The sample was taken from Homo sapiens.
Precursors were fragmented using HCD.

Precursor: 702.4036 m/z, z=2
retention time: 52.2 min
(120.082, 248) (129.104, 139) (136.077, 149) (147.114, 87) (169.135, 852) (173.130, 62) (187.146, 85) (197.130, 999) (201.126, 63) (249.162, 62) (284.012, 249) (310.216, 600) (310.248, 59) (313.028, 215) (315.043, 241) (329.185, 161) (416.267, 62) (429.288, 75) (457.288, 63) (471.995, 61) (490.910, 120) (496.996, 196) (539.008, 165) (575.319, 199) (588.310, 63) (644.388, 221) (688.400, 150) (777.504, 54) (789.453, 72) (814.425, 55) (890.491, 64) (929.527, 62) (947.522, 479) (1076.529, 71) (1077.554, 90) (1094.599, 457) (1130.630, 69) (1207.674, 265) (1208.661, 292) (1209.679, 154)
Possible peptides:
- PVLFGTTISNNIK, 99%
PTMs: none; Molecular formula: C64H106N16O19; Precursor error: +7.6 ppm; Explained intensity: 64%; Protein match: ATP-binding cassette sub-family B member 5 (ABCB5, Q2M3G0); Residues: 471-483; Organism: Homo sapiens; Neutral mass: 1402.793 Da
Peak identities: 147.11 [y1+], 575.32 [y5+], 688.40 [y6+], 789.45 [y7+], 890.49 [y8+], 947.52 [y9+], 1094.60 [y10+], 1207.67 [y11+], 197.13 [b2+], 310.22 [b3+], 457.29 [b4+], 129.10 [y1-H2O+], 929.53 [y9-H2O+], 1077.55 [y10-NH3+], 169.14 [a2+], 429.29 [a4+], 173.13 [internal IS-CO], 201.13 [internal IS], 120.08 [immonium F]